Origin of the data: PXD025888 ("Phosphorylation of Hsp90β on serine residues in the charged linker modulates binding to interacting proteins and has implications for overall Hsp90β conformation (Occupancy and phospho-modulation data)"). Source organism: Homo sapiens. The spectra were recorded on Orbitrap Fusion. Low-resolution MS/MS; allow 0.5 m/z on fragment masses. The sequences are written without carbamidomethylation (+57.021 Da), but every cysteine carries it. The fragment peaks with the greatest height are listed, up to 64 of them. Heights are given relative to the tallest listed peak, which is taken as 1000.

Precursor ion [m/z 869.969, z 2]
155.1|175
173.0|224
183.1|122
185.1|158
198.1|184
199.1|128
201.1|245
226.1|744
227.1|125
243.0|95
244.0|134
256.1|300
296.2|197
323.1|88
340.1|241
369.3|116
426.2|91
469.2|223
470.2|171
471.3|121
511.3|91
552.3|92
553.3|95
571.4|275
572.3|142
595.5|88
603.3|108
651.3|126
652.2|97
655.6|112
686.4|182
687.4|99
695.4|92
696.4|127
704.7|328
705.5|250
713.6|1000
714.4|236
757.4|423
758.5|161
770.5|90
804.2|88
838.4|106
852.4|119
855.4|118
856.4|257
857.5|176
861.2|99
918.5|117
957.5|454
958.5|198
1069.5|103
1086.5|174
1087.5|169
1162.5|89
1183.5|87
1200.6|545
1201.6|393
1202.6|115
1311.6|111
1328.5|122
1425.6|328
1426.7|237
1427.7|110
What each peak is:
| m/z | ion |
|---|---|
| 155.1 | y1 |
| 256.1 | y2 |
| 369.3 | y3 |
| 571.4 | y5 |
| 686.4 | y6 |
| 757.4 | y7 |
| 856.4 | y8 |
| 957.5 | y9 |
| 1086.5 | y10 |
| 1200.6 | y11 |
| 1328.5 | y12 |
| 1425.6 | y13 |
| 713.6 | y13^2 |
| 201.1 | b2 |
| 553.3 | y5-H2O |
| 1069.5 | y10-NH3 |
| 1183.5 | y11-NH3 |
| 183.1 | b2-H2O |
| 296.2 | b3-H2O |
| 173.0 | a2 |
| 511.3 | a5 |
| 855.4 | a8 |
| 861.2 | prec-H2O^2 |
| 687.4 | y6+i |
| 758.5 | y7+i |
| 857.5 | y8+i |
| 958.5 | y9+i |
| 1201.6 | y11+i |
| 1426.7 | y13+i |
Proposed sequence: LSLPQNETVADTTLTK(+8.01) 99%
Modifications: a heavy SILAC label on K16 | Formula: C68[13C]6H127N17[15N]2O28 | Explained intensity: 56% | Source protein: Echinoderm microtubule-associated protein-like 4 (EML4, Q9HC35) | Organism: Homo sapiens | Measured neutral mass: 1737.923 Da | Stretches of unproven order: L1-S2